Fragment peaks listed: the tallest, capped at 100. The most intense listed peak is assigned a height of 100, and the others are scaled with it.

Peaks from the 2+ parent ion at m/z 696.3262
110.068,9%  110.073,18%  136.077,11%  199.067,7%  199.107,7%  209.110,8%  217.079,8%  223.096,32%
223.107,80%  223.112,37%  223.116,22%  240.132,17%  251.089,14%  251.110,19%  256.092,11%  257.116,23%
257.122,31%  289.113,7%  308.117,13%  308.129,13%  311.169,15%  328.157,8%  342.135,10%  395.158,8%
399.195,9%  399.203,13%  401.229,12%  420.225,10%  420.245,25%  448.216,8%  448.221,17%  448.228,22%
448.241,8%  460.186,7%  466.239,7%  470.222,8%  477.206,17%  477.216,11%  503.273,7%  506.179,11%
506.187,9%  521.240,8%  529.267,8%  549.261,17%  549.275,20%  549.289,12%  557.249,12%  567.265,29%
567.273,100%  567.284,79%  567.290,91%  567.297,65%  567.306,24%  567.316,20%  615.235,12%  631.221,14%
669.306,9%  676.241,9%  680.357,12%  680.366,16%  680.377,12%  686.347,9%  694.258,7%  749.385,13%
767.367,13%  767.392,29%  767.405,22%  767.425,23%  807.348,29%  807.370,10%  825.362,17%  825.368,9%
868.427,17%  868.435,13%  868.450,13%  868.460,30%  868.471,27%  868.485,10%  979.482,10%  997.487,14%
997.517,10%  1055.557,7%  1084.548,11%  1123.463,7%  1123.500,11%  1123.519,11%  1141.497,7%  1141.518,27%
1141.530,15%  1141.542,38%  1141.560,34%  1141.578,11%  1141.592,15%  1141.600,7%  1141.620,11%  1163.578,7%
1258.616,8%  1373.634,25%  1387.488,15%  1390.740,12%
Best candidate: SYGSETSIPAAAHT [secure, 99%]
Matched intensity: 32%; Cleavages seen: 11 of 13; From protein: Protein tweety homolog 3 (TTYH3, Q9C0H2); Taxon: Homo sapiens; Measured neutral mass: 1390.638 Da; Residues the ladder does not order: S1-Y2, H13-T14
Fragment ions:
567.290 → y6
223.107 → a2
1141.542 → y12
257.122 → y2
807.348 → b8-H2O
767.405 → y8
448.228 → PAAAH internal
549.275 → y6-H2O
251.110 → b2
110.073 → Imm-H
240.132 → PAA internal
825.362 → b8
311.169 → PAAA internal
997.487 → y10
868.450 → y9
749.385 → y8-H2O
308.129 → b3
680.377 → y7
136.077 → Imm-Y
1123.519 → y12-H2O
1084.548 → y11
979.482 → y10-H2O
506.187 → b5-H2O
399.195 → y4
470.222 → y5
395.158 → b4
328.157 → y3
694.258 → b7-H2O

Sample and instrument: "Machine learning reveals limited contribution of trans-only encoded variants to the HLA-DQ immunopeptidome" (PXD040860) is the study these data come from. Source species: Homo sapiens. Sample details: run type: fraction series; strain: IHW09052; material: HLA-homozygous B lymphoblastoid cells; medium: RPMI with 15% fetal bovine serum and sodium pyruvate; extract: HLA-DQ-bound peptides (SPVL3 antibody affinity eluate); fraction: RP-HPLC fraction 17. The workflow contained no protease digestion step. Mass spectrometer used: TripleTOF 5600.